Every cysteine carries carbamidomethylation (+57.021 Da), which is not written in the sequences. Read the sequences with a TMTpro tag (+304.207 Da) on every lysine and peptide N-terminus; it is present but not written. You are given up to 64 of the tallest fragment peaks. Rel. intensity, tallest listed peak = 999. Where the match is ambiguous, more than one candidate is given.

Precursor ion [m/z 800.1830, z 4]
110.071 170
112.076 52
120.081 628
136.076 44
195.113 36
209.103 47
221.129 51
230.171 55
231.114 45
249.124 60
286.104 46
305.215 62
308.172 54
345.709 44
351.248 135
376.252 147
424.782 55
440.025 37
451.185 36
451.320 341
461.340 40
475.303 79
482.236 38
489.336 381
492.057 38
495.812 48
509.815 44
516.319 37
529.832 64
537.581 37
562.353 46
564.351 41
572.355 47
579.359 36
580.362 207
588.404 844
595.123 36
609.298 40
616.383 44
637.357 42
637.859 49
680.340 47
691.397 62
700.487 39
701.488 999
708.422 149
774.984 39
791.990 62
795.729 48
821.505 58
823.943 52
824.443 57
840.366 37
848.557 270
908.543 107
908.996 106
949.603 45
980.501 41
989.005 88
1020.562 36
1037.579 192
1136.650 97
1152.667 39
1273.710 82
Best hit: AIVLFTSDACGLSDVAHVESLQEK (firm)
Elemental formula: C128[13C]14H231N31[15N]4O45S
Bond coverage: 14 of 23
Protein: COUP transcription factor 2 (NR2F2, P24468)
Precursor neutral mass: 3196.703 Da
Residues whose order the peaks leave open: S7-A16
Assignments: 451.320 (y1 +K); 580.362 (y2 +E); 708.422 (y3 +Q); 821.505 (y4 +L); 908.543 (y5 +S); 1037.579 (y6 +E); 1136.650 (y7 +V); 1273.710 (y8 +H); 637.357 (y8^2); 376.252 (b1 +A); 489.336 (b2 +I); 588.404 (b3 +V); 701.488 (b4 +L); 848.557 (b5 +F); 949.603 (b6 +T); 562.353 (y2-H2O); 691.397 (y3-NH3); 345.709 (y3-H2O^2); 1020.562 (y6-NH3); 461.340 (a2); 209.103 (int(AH)); 221.129 (int(FT-CO)); 231.114 (int(FT-H2O)); 249.124 (int(FT)); 308.172 (int(VAH)); 451.185 (int(FTSD)); 110.071 (imm H); 120.081 (imm F); 305.215 (intact tag); 637.859 (y8^2 isotope)

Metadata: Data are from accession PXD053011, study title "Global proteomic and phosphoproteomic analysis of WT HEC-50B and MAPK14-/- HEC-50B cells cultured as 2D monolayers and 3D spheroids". Species sampled: Homo sapiens. Digestion of the proteins employed trypsin. The instrument was Orbitrap Exploris 480, and the fragmentation method was HCD.